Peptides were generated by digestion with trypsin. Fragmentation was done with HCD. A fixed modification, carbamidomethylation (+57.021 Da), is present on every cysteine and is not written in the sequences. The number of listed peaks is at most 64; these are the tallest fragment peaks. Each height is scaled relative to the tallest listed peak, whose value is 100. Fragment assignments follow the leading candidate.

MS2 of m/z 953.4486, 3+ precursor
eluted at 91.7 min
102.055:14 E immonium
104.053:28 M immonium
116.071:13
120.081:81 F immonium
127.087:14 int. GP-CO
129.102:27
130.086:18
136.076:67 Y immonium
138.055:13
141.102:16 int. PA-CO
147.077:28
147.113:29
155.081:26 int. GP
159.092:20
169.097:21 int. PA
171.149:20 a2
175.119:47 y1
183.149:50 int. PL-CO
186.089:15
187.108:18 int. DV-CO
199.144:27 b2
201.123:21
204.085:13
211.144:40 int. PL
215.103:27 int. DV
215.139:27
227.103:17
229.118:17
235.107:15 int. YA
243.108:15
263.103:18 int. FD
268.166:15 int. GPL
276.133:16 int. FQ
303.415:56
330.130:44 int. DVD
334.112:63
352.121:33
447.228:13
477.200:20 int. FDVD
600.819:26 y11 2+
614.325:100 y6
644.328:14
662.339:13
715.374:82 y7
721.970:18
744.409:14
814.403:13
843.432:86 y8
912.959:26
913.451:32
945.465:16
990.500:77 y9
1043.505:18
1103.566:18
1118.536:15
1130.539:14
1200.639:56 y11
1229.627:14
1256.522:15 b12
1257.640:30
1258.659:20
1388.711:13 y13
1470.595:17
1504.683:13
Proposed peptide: VVATGYADCGFDVDMGPLFQTPAEAAR, 0.90
Formula: C125H188N32O41S2; Precursor error: +6.6 ppm; Share of listed intensity explained: 59%; Measured neutral mass: 2857.324 Da; Residues whose order the peaks leave open: A3-D12, V13-D14, M15-G16, P17-L18, P22-A26